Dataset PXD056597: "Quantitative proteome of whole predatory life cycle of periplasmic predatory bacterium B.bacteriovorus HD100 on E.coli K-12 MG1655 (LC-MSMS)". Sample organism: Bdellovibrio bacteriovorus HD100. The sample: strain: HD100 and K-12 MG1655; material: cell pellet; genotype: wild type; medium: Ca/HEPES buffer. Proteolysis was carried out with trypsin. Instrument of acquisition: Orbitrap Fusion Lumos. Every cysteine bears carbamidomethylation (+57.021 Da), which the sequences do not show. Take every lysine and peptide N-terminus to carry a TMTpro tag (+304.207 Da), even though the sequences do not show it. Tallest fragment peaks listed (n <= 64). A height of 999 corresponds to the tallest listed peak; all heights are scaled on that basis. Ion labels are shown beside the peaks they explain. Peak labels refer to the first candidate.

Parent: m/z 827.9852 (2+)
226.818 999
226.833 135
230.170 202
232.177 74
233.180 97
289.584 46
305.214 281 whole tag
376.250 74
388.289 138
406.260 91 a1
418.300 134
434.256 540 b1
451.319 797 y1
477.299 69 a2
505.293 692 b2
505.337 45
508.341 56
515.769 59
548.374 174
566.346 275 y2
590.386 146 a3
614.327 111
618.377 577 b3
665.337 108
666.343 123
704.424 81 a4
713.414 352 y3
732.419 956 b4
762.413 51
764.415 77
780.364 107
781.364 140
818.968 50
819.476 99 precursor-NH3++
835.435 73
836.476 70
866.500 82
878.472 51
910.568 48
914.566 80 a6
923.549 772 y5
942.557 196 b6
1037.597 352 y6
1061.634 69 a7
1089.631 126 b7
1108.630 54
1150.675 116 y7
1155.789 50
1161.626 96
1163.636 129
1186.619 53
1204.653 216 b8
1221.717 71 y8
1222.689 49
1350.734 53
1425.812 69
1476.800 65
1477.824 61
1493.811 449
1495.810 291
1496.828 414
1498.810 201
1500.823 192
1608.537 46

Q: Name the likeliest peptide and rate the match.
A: EAINPLFDK (near certain)